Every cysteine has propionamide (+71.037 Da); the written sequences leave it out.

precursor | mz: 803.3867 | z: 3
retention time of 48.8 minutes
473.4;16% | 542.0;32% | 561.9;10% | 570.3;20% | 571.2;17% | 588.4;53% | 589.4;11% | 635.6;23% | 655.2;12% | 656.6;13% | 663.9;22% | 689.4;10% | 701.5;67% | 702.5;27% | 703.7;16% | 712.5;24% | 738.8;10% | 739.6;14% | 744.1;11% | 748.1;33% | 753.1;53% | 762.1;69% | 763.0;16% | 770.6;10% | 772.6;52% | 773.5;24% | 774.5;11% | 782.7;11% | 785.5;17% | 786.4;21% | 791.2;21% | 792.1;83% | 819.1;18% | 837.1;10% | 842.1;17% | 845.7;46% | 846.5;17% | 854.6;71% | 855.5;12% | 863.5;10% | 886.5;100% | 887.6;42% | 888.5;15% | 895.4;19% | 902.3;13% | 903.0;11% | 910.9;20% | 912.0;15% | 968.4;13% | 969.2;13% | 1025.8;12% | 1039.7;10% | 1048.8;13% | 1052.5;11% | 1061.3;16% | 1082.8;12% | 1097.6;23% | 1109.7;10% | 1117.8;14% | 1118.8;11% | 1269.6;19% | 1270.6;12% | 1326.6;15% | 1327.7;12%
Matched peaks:
473.4: y4
588.4: y5
701.5: y6
772.6: y7
886.5: y8
1082.8: y10
542.0: y10++
656.6: y13++
1048.8: y20++
895.4: b9
1097.6: b11
1269.6: b13
635.6: b13++
1326.6: b14
663.9: b14++
712.5: b15++
762.1: b16++
819.1: b17++
854.6: b18++
1025.8: b21++
1061.3: b22++
792.1: y16-H2O++
689.4: b7-H2O
753.1: b16-H2O++
910.9: b19++ or y18-H2O++
1117.8: b23++ or y22-H2O++
589.4: y5 isotope
702.5: y6 isotope
773.5: y7 isotope
887.6: y8 isotope
1270.6: b13 isotope
1327.7: b14 isotope
Possible peptides:
#1 VGGVQEHTSSDGDGPVNALDNALR, probability 99%
Explained intensity: 67%

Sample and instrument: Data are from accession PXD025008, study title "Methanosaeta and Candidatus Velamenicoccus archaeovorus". Recorded for this sample: run type: fraction series; organism: Methanosaeta and Candidatus Velamenicoccus archaeovorus (enrichment culture); material: cells; medium: methanogenic medium with limonene as carbon source; extract: 10 000 S pellet (10kS cells); fraction: gel slice 02. Protease used: trypsin. MS2 spectra: CID, acquired on LTQ Orbitrap Velos. Fragment masses are of low resolution, good to about 0.5 m/z.